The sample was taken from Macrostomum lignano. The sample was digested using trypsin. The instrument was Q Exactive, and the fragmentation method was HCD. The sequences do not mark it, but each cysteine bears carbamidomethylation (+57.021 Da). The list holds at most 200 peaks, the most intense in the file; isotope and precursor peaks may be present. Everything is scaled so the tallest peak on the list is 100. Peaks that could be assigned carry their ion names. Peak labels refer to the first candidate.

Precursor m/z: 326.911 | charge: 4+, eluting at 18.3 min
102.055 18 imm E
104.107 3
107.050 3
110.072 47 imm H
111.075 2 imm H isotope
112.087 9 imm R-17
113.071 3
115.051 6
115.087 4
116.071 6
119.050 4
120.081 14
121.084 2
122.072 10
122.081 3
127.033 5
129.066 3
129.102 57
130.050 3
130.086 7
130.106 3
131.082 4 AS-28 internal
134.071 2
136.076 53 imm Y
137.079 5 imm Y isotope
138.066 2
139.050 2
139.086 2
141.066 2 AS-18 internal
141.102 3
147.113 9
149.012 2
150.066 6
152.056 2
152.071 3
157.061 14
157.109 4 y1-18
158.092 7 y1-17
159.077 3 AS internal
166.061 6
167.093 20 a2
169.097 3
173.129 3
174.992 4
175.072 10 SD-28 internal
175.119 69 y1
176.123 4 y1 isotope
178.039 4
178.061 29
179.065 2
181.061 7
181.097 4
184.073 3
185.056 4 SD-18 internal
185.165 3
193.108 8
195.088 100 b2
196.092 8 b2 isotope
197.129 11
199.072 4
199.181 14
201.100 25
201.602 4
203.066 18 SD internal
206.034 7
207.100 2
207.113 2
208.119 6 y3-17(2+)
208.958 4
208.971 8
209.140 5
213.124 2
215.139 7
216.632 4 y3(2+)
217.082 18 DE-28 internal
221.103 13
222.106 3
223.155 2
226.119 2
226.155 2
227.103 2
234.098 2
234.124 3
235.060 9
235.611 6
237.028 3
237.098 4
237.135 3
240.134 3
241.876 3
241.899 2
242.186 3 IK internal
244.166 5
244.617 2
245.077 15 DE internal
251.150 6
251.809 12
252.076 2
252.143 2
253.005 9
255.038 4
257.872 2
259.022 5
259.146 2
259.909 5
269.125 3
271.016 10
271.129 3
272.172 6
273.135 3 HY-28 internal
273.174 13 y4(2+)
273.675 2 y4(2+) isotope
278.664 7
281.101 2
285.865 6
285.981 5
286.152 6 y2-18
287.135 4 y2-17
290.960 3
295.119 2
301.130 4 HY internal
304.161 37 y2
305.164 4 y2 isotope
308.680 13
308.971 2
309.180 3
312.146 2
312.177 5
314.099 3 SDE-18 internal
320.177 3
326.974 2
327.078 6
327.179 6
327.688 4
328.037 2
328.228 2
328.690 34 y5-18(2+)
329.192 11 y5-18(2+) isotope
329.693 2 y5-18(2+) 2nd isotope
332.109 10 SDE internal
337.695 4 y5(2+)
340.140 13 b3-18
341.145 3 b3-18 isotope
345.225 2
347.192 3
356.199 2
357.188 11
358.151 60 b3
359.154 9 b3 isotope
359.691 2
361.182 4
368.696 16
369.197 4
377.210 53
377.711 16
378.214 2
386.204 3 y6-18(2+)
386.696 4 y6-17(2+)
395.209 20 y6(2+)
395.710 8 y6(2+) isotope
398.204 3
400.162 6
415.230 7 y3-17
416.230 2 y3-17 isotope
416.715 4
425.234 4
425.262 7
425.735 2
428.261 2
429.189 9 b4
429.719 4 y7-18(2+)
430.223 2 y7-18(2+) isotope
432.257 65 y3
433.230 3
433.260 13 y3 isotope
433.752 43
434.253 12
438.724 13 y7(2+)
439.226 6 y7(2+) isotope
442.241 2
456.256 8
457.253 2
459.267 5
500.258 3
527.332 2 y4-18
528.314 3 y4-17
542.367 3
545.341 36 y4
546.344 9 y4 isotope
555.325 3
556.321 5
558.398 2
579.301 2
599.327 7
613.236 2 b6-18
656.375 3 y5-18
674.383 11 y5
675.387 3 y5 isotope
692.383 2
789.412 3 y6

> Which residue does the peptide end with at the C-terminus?
R, arginine.

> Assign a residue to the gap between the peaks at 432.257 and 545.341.
Observed 113.084, residue mass 113.084, matched to leucine or isoleucine (L/I).

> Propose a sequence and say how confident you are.
#1 GHYASDEIKER: 0.99

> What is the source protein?
SH3 domain-containing protein (BOX15_Mlig018154g1, A0A267GU25), residues 1354 to 1364; the same sequence is also encoded elsewhere (other genes: 3).

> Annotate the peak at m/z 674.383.
Ion: y5. m/z: 674.383. Corresponds to the last 5 residues (EIKER), charge 1+.